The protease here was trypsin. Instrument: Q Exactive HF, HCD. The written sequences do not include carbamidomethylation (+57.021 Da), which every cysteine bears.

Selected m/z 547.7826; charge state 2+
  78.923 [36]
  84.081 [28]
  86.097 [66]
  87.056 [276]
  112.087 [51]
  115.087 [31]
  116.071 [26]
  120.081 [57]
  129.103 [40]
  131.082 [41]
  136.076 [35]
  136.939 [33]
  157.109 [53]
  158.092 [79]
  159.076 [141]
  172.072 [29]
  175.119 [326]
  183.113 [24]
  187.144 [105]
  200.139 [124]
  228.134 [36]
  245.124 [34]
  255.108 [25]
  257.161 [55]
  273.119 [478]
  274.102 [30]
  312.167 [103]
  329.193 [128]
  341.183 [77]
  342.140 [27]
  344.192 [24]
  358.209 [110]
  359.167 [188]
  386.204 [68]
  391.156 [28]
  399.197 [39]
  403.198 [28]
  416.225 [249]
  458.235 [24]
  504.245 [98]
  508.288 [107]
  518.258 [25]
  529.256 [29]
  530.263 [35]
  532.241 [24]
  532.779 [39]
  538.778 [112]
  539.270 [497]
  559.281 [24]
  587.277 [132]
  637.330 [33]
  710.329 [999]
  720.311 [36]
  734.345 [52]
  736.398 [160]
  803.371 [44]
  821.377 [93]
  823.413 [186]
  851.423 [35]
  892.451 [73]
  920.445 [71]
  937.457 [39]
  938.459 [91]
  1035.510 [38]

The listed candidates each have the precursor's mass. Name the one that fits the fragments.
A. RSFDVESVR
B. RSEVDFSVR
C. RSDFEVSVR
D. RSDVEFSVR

Which one? D, RSDVEFSVR. How many b and y ions match? 6 for A, 9 for B, 8 for C and 12 for D.

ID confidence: near certain
Matched peaks:
175.12: y1
508.29: y4
637.33: y5
736.40: y6
851.42: y7
938.46: y8
359.17: b3
458.24: b4
587.28: b5
734.35: b6
821.38: b7
920.45: b8
157.11: y1-H2O
158.09: y1-NH3
257.16: y2-NH3
344.19: y3-NH3
342.14: b3-NH3
803.37: b7-H2O
559.28: a5
892.45: a8
538.78: precursor-H2O++
539.27: precursor-NH3++
112.09: immonium R-NH3
120.08: immonium F
Looks chimeric with: TGNIYMSPGR/2 at m/z 548.27, with b2 159.08, b3 273.12, y3 329.19, b4 386.20, y4 416.23, y6 710.33, y7 823.41, y8 937.46